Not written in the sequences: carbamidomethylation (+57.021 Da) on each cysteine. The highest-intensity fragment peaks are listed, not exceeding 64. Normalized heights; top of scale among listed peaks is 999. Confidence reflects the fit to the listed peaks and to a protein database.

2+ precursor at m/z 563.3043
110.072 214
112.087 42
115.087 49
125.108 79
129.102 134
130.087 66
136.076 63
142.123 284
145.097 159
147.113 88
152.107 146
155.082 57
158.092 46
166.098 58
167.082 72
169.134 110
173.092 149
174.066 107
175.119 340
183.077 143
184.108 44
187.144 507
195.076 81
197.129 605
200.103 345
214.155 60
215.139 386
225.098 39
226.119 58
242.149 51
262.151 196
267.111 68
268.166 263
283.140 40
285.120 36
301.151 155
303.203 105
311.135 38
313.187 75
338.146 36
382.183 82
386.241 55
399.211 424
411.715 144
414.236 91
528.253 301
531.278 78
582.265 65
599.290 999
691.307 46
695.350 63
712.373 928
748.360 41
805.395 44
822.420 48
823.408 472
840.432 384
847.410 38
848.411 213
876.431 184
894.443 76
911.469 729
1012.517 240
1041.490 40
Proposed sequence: LTAQLAEHSR [very high, 99%]
PTMs: none | Formula: C47H80N16O16 | Explained intensity: 79% | Order taken from the database: none
Peak identities: 110.072 Imm-H; 112.087 Imm-R-NH3; 145.097 int. TA-CO; 155.082 int. TA-H2O; 158.092 y1-NH3; 173.092 int. TA; 175.119 y1; 187.144 a2; 197.129 b2-H2O; 200.103 int. AQ; 214.155 int. QL-CO; 215.139 b2; 225.098 int. HS; 242.149 int. QL; 262.151 y2; 267.111 int. EH; 268.166 b3-H2O; 283.140 int. TAQ-H2O; 301.151 int. TAQ; 313.187 int. AQL; 338.146 int. AEH; 382.183 y3-NH3; 386.241 a4; 399.211 y3; 411.715 y7-H2O²⁺; 414.236 b4; 528.253 y4; 582.265 y5-NH3; 599.290 y5; 695.350 y6-NH3; 712.373 y6; 822.420 y7-H2O; 823.408 y7-NH3; 840.432 y7; 894.443 y8-NH3; 911.469 y8; 1012.517 y9

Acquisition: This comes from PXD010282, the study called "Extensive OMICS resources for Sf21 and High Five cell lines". Species in the dataset: Spodoptera frugiperda and Trichoplusia ni. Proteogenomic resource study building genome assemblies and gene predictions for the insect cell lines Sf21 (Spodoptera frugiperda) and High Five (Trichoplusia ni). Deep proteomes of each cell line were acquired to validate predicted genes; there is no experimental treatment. Sample conditions: strain: Sf21; material: cells; extract: tryptic peptides, high pH reversed-phase prefractionated; method: MaxQuant Andromeda peak list, HCD FTMS. Enzyme: trypsin. Charge deconvolution was applied to those fragments whose charge was readable.